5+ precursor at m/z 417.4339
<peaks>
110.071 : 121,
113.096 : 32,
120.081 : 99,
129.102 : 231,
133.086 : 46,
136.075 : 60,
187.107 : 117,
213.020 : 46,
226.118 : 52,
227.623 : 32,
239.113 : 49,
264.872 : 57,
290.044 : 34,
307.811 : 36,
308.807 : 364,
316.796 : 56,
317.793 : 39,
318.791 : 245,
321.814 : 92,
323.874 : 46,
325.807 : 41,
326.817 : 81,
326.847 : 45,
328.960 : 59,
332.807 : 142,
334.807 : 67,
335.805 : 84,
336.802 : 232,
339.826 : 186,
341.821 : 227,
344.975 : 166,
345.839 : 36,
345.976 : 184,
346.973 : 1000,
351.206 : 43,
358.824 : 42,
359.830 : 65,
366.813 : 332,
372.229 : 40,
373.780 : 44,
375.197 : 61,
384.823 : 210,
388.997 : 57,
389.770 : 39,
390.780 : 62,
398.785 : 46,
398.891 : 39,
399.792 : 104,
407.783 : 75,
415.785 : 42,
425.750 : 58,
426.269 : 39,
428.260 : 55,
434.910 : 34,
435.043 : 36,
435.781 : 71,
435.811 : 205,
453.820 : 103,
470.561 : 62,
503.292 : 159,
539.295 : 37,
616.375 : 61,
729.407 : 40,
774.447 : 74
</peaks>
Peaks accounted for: y3 at 375.197 | y4 at 503.292 | y5 at 616.375 | y7 at 774.447 | y8-H2O++ at 428.260 | b2-H2O at 226.118 | imm(H) at 110.071 | imm(F) at 120.081
Top candidate: DKTHPQFRSIVSALKREA
P(correct): 60%
Observed mass: 2082.133 Da

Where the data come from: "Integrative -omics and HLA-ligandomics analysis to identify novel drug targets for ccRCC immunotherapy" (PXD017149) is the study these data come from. Organism of origin: Homo sapiens. Sample details: material: tumor tissue; clinical group: clear cell renal cell carcinoma; extract: HLA class II peptides (Tü39 and L243 immunoprecipitation). Measurement was carried out with no protease digestion. Acquisition details: instrument LTQ Orbitrap, fragmentation HCD.